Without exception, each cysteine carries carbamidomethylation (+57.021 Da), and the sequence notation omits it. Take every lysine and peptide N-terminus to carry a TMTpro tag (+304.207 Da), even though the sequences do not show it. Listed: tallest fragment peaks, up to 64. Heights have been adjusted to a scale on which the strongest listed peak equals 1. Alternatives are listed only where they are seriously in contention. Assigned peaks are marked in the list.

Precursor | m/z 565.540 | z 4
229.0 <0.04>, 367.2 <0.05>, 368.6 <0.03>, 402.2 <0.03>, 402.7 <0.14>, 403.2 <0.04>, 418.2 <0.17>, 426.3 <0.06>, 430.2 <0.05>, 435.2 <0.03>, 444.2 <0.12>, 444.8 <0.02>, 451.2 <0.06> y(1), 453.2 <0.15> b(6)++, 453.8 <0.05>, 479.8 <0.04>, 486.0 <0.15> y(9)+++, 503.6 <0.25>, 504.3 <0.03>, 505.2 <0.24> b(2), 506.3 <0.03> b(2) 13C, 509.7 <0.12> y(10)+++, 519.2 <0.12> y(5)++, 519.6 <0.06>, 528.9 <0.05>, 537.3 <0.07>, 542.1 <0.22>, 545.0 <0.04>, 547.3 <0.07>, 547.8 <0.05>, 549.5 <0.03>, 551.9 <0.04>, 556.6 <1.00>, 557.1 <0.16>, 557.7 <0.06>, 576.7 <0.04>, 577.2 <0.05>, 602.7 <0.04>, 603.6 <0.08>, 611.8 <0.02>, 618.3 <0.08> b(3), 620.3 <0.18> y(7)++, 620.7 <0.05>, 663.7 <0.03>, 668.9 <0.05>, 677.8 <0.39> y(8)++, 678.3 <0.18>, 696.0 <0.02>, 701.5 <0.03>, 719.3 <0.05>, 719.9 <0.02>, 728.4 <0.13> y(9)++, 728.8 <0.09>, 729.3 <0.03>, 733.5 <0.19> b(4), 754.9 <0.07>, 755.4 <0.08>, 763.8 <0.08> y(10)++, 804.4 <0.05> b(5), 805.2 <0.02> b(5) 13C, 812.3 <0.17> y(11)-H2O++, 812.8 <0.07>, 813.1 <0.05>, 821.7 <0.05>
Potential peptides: {"AEIDATDSDWDREK": "99%"}
Elemental formula: C84[13C]14H153N21[15N]4O35; Monoisotopic mass: 2258.1312 Da; Explained intensity: 35%; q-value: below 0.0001; Protein match: Chaperonin GroEL (groEL, A0A291QDT9); Protein positions: 351-364; Neutral mass: 2258.131 Da; Order not shown by the fragments: A1-E2, S8-D9, W10-E13

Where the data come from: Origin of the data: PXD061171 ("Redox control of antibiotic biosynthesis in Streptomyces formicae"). The sample analysed here came from Streptomyces formicae. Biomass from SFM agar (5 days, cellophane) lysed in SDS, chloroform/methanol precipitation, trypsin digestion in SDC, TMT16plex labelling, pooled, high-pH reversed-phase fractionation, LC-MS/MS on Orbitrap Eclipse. Experimental condition: material: whole-cell biomass; medium: SFM agar; time: 5 days growth. The digest was prepared with trypsin. Peptides were fragmented with CID and the spectra were recorded on Orbitrap Eclipse. Expect fragment mass errors of up to 0.5 m/z.